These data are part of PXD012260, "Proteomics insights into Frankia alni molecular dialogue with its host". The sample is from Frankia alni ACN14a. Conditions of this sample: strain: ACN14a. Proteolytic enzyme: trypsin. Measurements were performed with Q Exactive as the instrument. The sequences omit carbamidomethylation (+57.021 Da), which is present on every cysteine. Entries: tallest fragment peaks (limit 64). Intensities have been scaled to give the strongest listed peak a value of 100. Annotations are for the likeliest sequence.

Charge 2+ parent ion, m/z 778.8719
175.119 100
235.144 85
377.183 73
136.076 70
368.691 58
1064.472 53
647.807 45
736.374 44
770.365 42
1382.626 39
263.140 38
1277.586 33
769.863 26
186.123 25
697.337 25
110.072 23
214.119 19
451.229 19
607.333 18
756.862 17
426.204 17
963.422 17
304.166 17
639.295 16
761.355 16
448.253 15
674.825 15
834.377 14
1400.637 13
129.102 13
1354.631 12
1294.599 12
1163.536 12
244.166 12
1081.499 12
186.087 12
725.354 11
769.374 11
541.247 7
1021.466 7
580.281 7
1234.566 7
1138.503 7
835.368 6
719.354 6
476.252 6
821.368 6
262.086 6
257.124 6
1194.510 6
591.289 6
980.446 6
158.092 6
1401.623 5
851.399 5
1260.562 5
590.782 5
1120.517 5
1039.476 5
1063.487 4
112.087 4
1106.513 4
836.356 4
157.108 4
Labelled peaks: {"y1": 175.12, "y2": 304.17, "y3": 451.23, "y4": 607.33, "y5": 736.37, "y6": 851.40, "y6(2+)": 426.20, "y7": 980.45, "y8": 1081.50, "y8(2+)": 541.25, "y9(2+)": 590.78, "y10": 1294.60, "y10(2+)": 647.81, "y11(2+)": 697.34, "b2": 263.14, "b3": 377.18, "b4": 476.25, "b7": 821.37, "b9": 1106.51, "b11": 1382.63, "y1-H2O": 157.11, "y1-NH3": 158.09, "y5-NH3": 719.35, "y6-NH3": 834.38, "y7-NH3": 963.42, "y8-H2O": 1063.49, "y8-NH3": 1064.47, "y9-NH3": 1163.54, "y10-NH3": 1277.59, "y10-NH3(2+)": 639.30, "a2": 235.14, "a4": 448.25, "a11": 1354.63, "parent-H2O(2+)": 769.86, "parent-NH3(2+)": 770.37, "int(VN-CO)": 186.12, "int(VN)": 214.12, "immonium R-NH3": 112.09, "immonium Y": 136.08, "y9(2+) iso1": 591.29}
Matches:
* YVNVTEDERFER | 0.99
Theoretical neutral mass: 1555.7267 Da; Precursor error: +1.6 ppm; Intensity explained: 78%; Protein: Glycosyl transferase (FRAAL6633, Q0RBD0); Species: Frankia alni; Neutral mass: 1555.729 Da